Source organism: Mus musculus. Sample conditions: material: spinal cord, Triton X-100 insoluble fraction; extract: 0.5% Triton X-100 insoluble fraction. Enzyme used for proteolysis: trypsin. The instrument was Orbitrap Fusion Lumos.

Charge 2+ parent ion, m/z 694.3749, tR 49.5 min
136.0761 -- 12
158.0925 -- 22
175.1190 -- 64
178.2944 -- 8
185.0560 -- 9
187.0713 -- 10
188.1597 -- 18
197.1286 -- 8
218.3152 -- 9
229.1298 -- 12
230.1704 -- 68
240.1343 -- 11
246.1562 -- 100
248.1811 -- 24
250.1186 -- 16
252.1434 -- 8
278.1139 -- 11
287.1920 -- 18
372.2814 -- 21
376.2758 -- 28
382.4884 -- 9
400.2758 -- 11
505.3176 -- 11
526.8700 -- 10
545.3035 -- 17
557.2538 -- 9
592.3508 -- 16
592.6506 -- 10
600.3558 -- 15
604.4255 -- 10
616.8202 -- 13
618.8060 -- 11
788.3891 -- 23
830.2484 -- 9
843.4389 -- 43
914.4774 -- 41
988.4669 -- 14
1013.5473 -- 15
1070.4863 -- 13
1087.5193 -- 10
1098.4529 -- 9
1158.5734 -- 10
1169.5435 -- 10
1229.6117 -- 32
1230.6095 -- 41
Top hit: [TMT6plex]-GLAEGGEAVEAR [near certain]
Molecular formula: C55[13C]4H99N16[15N]O21; Calculated mass: 1386.7306 Da; Mass error: +3.3 ppm; Share of listed intensity explained: 56%; From protein: Cingulin (Cgn, P59242); Position in protein: 739-750; Taxon: Mus musculus; Measured neutral mass: 1386.735 Da; Order not fixed by the main ion series: A3-E4, G5-E7
Labelled peaks: {"y1-NH3": 158.0925, "y1": 175.1190, "int(EG)": 187.0713, "y2-NH3": 229.1298, "whole tag": 230.1704, "y2": 246.1562, "b1": 287.1920, "a2": 372.2814, "b2": 400.2758, "y5": 545.3035, "b4": 600.3558, "y8": 788.3891, "b7": 843.4389, "b8": 914.4774, "y10": 988.4669, "b9": 1013.5473}